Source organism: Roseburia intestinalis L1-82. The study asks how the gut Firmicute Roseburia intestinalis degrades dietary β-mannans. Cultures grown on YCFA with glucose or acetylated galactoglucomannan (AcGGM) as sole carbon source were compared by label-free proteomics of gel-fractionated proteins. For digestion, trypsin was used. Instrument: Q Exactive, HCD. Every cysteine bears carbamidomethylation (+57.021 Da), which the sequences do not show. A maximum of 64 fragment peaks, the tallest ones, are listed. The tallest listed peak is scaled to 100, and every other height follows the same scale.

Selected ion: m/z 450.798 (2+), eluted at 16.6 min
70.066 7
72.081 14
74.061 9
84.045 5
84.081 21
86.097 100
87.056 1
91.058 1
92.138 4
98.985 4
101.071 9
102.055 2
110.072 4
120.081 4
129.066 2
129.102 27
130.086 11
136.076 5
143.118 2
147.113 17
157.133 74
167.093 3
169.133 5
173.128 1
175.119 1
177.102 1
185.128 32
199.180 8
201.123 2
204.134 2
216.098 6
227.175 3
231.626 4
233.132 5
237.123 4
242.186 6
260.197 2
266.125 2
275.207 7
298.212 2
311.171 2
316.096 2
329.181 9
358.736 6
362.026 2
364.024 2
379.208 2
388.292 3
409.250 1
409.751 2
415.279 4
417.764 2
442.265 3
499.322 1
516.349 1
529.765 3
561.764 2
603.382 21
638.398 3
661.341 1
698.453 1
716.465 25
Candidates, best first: {"ALLSQLKK": 0.99}
Modified residues: none
Share of listed intensity explained: 79%
Cleavages seen: 7 of 7
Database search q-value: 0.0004
Precursor neutral mass: 899.581 Da
Peak annotations:
imm. L/I: 86.097
a2: 157.133
b2: 185.128
y1-18: 129.102
y6: 716.465
imm. K-17: 84.081
y5: 603.382
y1: 147.113
y1-17: 130.086
int LSQ: 329.181
imm. Q: 101.071
int LL-28: 199.180
y2: 275.207
y6^2: 358.736
int SQ: 216.098
int LK: 242.186
imm. Q-17: 84.045
y7^2: 415.279
y3: 388.292
int LLSQ: 442.265
int LL: 227.175
int LSQ-18: 311.171
int LS: 201.123
b3: 298.212
int LS-28: 173.128
y4-17: 499.322
y4: 516.349
y6-18: 698.453